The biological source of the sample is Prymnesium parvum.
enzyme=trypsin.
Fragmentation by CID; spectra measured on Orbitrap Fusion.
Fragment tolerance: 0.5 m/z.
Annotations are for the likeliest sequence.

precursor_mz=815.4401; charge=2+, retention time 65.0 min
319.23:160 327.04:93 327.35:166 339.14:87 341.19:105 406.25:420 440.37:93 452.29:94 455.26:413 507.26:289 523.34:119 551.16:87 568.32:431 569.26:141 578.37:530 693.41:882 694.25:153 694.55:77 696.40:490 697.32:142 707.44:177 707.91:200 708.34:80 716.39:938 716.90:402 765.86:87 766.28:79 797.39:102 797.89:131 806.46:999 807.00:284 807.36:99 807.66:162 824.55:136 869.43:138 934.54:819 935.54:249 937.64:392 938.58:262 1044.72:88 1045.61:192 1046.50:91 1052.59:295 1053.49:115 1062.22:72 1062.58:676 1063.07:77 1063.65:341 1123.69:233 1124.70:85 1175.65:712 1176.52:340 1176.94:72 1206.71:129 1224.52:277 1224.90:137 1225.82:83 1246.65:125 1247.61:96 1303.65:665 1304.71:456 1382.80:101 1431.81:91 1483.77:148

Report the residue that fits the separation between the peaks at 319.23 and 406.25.
A residue mass of 87.03, that of serine (S), matches the observed gap of 87.02.

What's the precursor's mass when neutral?
It is 1628.866 Da, since (m/z − 1.00728) × 2 gives that value.

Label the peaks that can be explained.
- y14(2+), 716.39
- y7, 693.41
- y9, 934.54
- y11, 1175.65
- y10, 1062.58
- y13, 1303.65
- y6, 578.37
- b7, 696.40
- y13 isotope, 1304.71
- b6, 568.32
- y4, 406.25
- b5, 455.26
- b9, 937.64
- y11 isotope, 1176.52
- b10, 1052.59
- y5, 507.26
- b9 isotope, 938.58
- y9 isotope, 935.54
- b11, 1123.69
- b3, 327.35
- y3, 319.23
- y7 isotope, 694.25
- b15, 1483.77
- b7 isotope, 697.32
- b6 isotope, 569.26
- b8, 824.55
- b12-H2O, 1206.71
- y12, 1246.65
- b10 isotope, 1053.49
- b14, 1382.80
- y12 isotope, 1247.61
- y14, 1431.81
- y15(2+), 765.86
- b11 isotope, 1124.70

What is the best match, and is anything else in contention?
VVQGALQQLDATSATK (99%)

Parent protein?
Uncharacterized protein (AB1Y20_019323, A0AB34JTN7), residues 721 to 736.